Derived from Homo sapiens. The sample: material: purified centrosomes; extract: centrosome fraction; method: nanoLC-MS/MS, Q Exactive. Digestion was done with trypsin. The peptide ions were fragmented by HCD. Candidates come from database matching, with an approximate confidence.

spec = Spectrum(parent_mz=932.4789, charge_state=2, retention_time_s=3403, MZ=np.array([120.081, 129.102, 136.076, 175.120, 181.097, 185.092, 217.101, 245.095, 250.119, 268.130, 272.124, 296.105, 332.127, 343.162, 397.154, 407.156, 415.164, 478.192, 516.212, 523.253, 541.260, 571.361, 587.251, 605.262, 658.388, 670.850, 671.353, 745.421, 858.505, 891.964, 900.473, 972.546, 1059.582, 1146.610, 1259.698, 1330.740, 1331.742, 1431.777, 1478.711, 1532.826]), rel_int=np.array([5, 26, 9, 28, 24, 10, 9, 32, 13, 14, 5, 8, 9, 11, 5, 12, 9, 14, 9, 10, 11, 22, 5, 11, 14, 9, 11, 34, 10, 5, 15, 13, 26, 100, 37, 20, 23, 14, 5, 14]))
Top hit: M(ox)PSTTAISSNISSPVTVR
Assignment confidence: 0.99
Runners-up: -
Chemical formula: C77H134N22O29S | Calculated mass: 1862.9408 Da | Bond coverage: 13 of 17 | Protein: SLAIN motif-containing protein 1 (SLAIN1, Q8ND83) | Residues: 410-427 | Observed mass: 1862.943 Da | Residues whose order the peaks leave open: M1-P2, P14-V17
Fragment ions: y1 at 175.120 | y5 at 571.361 | y6 at 658.388 | y7 at 745.421 | y8 at 858.505 | y9 at 972.546 | y10 at 1059.582 | y11 at 1146.610 | y12 at 1259.698 | y13 at 1330.740 | y14 at 1431.777 | y15 at 1532.826 | b2 at 245.095 | b3 at 332.127 | b6 at 605.262 | b2-CH4SO at 181.097 | b3-CH4SO at 268.130 | b4-H2O at 415.164 | b5-H2O at 516.212 | b6-CH4SO at 541.260 | b6-H2O at 587.251 | a2 at 217.101 | precursor-CH4SO 2+ at 900.473 | internal-PS at 185.092 | internal-SSP at 272.124 | y13 iso1 at 1331.742